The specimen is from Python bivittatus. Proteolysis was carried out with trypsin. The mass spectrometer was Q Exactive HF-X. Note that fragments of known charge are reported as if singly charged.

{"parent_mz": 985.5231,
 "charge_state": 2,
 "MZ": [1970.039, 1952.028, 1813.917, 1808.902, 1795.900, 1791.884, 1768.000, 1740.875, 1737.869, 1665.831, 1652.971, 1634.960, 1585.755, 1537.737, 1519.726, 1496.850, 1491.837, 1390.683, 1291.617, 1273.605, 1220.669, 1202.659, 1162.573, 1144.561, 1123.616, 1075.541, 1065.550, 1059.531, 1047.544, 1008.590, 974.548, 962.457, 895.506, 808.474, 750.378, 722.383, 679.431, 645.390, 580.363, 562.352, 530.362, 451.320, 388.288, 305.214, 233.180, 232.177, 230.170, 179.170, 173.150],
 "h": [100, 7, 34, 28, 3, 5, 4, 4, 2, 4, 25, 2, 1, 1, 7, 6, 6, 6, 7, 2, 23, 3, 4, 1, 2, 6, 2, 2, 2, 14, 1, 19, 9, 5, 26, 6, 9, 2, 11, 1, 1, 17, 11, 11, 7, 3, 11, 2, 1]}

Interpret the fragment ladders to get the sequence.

A neutral mass of 1969.032 Da follows from the precursor at m/z 985.5231 with charge 2+.

y ladder, starting at 19.018 for water plus a proton, read from the C-terminus:
y1 451.320: +432.302 = K(+304.21)
y2 580.363: +129.043 = E
y3 679.431: +99.068 = V
y4 808.474: +129.043 = E
y5 895.506: +87.032 = S
y6 1008.590: +113.084 = L/I
y7 1123.616: +115.026 = D
y8 1220.669: +97.053 = P
y9 1652.971: +432.302 = K(+304.21)
y10 1768.000: +115.029 = D
Remainder from the last y ion to MH+: 202.04 = a stretch that the mass alone does not identify

The b-ion series, read from the N-terminus, with a start of 1.007 (one proton):
b(n) 750.378: +749.371 = a stretch that the mass alone does not identify
b(n) 962.457: +212.079 = perhaps D + P (order unknown)
b(n) 1075.541: +113.084 = L/I
b(n) 1162.573: +87.032 = S
b(n) 1291.617: +129.044 = E
b(n) 1390.683: +99.066 = V
b(n) 1519.726: +129.043 = E
MH+ - H2O - last b ion: 432.30 = K(+304.21)

That gives [202.04]DK(tmtpro)PDLSEVEK(tmtpro); these steps do not settle the rest. Mass does not tell L from I, so L stands for either.

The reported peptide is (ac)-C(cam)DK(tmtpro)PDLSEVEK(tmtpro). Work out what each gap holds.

202.04: (ac)-C(cam), 202.041 by calculation
Calculated mass 1969.032 Da; observed 1969.032 Da.

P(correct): 99%
Peak identities: 1970.04 (precursor), 750.38 (b3), 1652.97 (y9), 1220.67 (y8), 962.46 (b5), 451.32 (y1), 1008.59 (y6), 580.36 (y2), 305.21 (intact tag), 895.51 (y5), 679.43 (y3), 1291.62 (b8), 1519.73 (b10), 1075.54 (b6), 1390.68 (b9), 722.38 (a3), 808.47 (y4), 1768.00 (y10), 1162.57 (b7), 1202.66 (y8-H2O), 1123.62 (y7), 645.39 (int(DK(tmtpro)P)), 1047.54 (a6), 1634.96 (y9-H2O), 1273.61 (b8-H2O), 1144.56 (b7-H2O), 530.36 (int(K(tmtpro)P)), 562.35 (y2-H2O)